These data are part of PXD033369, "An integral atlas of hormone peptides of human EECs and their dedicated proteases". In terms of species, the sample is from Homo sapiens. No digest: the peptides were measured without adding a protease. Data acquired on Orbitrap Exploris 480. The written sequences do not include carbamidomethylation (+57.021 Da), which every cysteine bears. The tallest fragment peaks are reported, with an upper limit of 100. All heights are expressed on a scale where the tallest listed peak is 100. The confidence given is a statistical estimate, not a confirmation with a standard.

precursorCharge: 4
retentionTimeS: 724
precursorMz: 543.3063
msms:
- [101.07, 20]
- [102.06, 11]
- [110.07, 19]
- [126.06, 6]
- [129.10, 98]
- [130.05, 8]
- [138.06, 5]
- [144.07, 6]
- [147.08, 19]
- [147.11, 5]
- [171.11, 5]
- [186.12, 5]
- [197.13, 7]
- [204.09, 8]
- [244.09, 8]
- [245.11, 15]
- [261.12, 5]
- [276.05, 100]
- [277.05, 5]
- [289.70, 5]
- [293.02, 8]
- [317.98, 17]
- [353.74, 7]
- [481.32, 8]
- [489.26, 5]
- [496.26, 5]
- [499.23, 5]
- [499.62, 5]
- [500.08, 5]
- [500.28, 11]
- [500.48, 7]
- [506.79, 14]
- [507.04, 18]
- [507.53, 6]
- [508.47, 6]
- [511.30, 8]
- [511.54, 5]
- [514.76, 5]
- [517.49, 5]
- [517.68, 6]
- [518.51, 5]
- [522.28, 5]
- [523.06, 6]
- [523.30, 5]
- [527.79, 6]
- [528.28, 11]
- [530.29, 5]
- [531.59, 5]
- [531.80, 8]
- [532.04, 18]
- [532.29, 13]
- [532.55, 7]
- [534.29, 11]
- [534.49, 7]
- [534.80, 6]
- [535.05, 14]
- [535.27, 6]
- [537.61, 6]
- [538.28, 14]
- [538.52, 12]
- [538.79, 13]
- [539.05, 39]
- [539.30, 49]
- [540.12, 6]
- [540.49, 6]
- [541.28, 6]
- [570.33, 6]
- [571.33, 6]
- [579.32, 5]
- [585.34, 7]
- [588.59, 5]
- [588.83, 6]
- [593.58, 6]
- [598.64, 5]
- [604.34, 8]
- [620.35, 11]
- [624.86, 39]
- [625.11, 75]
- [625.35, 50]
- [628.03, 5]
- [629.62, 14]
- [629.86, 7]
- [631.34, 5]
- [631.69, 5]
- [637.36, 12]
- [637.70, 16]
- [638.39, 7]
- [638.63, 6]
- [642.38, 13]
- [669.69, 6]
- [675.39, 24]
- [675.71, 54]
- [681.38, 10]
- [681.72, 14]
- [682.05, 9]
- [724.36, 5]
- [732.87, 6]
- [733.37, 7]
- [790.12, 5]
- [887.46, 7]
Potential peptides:
#1 KRPVPKGATYGKPVHHGVNQ [0.90]
Modifications: none
Precursor mass error: +1.9 ppm
Intensity explained: 21%
Bonds covered: 9 of 19
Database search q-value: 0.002
Species: Homo sapiens
Neutral mass: 2169.196 Da
Order taken from the database: R2-V4, G7-K12, P13-H16
Assigned peaks:
y(1)	147.08
y(2)	261.12
y(8)	887.46
y(14)(2+)	732.87
y(19)(3+)	681.38
b(4)	481.32
b(5)(2+)	289.70
b(6)(2+)	353.74
b(12)(2+)	642.38
b(16)(3+)	585.34
b(17)(3+)	604.34
b(18)(3+)	637.36
b(19)(3+)	675.39
y(1)-NH3	130.05
y(2)-NH3	244.09
y(14)-NH3(2+)	724.36
prec-NH3(4+)	539.05
Q immonium	101.07
H immonium	110.07
b(18)(3+)+i	637.70
y(19)(3+)+i	681.72